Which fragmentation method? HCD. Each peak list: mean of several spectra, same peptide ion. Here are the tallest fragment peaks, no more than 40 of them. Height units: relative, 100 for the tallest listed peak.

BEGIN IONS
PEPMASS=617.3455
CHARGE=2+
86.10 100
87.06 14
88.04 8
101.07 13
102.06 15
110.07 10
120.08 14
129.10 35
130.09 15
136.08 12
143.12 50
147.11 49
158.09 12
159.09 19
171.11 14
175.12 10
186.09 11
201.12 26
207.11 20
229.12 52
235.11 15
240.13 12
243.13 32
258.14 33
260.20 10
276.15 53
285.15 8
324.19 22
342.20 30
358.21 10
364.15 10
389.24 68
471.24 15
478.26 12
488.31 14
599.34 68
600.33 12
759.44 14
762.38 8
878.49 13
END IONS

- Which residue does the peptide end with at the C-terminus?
  K, lysine.

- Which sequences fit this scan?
  #1 GINADYLNLLK (0.99)

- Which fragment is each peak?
  86.10 is imm. L/I; 87.06 is imm. N; 88.04 is imm. D; 129.10 is y1-H2O; 130.09 is y1-NH3; 136.08 is imm. Y; 143.12 is a2; 147.11 is y1; 171.11 is b2; 260.20 is y2; 285.15 is b3; 878.49 is y7

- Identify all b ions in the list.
  b2 and b3.